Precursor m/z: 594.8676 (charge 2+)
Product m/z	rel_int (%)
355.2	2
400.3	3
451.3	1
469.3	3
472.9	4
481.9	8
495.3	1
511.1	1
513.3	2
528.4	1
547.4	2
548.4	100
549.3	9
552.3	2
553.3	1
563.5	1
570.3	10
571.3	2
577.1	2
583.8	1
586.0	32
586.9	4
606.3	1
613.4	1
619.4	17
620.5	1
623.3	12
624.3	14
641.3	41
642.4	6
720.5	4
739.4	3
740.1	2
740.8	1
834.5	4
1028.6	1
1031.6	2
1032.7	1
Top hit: ILQNTAPK[+304.2071]
Estimated confidence: 99%
Modifications: a TMTpro tag on K8; Molecular formula: C47[13C]7H94N12[15N]2O15; Calculated mass: 1187.7199 Da; Mass error: +0.7 ppm; Explained intensity: 87%; Measured neutral mass: 1187.721 Da; Stretches of unproven order: P7-K8
Annotated peaks:
355.2 → b3
469.3 → b4
472.9 → y6-H2O++
481.9 → y6++
548.4 → y2
549.3 → y2 iso1
552.3 → b5-H2O
570.3 → b5
571.3 → b5 iso1
586.0 → precursor-H2O++
619.4 → y3
620.5 → y3 iso1
623.3 → b6-H2O
624.3 → b6-NH3
641.3 → b6
642.4 → b6 iso1
834.5 → y5

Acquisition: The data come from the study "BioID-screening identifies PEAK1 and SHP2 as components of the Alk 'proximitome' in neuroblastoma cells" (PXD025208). The sample material stems from Homo sapiens. Experimental condition: strain: neuroblastoma cell line expressing inducible ALK-BirA*; material: cells; extract: streptavidin pull-down of biotinylated proteins. The peptides come from proteins digested with trypsin. Instrument: Orbitrap Fusion Lumos (fragmentation by CID). Fragment m/z values are accurate only to about 0.5.